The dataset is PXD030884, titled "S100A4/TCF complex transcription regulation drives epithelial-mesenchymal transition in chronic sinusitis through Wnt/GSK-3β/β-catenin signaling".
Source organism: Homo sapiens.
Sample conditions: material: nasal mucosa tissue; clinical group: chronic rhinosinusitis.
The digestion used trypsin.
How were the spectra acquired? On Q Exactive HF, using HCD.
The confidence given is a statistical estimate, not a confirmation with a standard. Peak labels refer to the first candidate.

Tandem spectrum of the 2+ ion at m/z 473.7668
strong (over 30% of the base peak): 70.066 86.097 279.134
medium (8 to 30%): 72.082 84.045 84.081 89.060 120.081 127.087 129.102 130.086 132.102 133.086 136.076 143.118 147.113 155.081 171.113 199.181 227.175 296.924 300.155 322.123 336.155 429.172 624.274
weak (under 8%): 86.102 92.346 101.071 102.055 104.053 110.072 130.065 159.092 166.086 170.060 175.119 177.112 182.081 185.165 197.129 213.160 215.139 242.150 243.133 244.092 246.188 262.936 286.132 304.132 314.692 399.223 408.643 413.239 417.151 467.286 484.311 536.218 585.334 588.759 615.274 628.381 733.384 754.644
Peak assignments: 182.081: y1 | 279.134: y2 | 336.155: y3 | 171.113: b2 | 300.155: b3 | 413.239: b4 | 143.118: a2 | 127.087: internal-GP-CO | 155.081: internal-GP | 185.165: internal-LV-CO | 213.160: internal-LV | 215.139: internal-EL-CO | 243.133: internal-EL | 399.223: internal-GELV | 70.066: Imm-P | 72.082: Imm-V | 84.045: Imm-E-H2O | 86.097: Imm-L/I | 102.055: Imm-E | 136.076: Imm-Y
First choice: LGELVVGPY (confident)
Mods: none
Elemental formula: C45H71N9O13
Calculated mass: 945.5171 Da
Intensity explained: 56%
Bond coverage: 6 of 8
Residues the ladder does not order: L1-G2